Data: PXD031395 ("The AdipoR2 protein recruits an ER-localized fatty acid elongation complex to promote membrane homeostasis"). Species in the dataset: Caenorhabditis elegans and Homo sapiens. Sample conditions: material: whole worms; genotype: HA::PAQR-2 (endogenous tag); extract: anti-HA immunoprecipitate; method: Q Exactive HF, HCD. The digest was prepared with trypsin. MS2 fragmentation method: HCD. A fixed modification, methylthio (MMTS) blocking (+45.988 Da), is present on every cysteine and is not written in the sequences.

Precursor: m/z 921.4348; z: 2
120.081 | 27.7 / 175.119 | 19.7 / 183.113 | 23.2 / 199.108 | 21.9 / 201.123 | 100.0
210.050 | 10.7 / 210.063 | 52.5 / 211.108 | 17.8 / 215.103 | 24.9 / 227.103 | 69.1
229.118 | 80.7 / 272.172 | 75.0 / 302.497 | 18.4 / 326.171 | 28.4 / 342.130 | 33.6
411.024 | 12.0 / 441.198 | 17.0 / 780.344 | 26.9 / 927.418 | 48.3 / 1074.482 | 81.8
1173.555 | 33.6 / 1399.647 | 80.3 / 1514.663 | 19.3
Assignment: EVVDPEVFFNATGCLR (99%)
PTMs: only the fixed ones
Monoisotopic mass: 1840.8488 Da
Mass error: +3.4 ppm
Intensity explained: 79%
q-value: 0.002
Species: Homo sapiens
Order not fixed by the main ion series: E1-V2, P5-E6, N10-L15
Ion assignments: y1 175.119, y7 780.344, y8 927.418, y9 1074.482, y10 1173.555, y12 1399.647, y13 1514.663, b2 229.118, b2-H2O 211.108, a2 201.123, int(PE-CO) 199.108, int(VD) 215.103, int(PE) 227.103, int(PEV) 326.171, int(DPE) 342.130, int(VDPE) 441.198, immonium F 120.081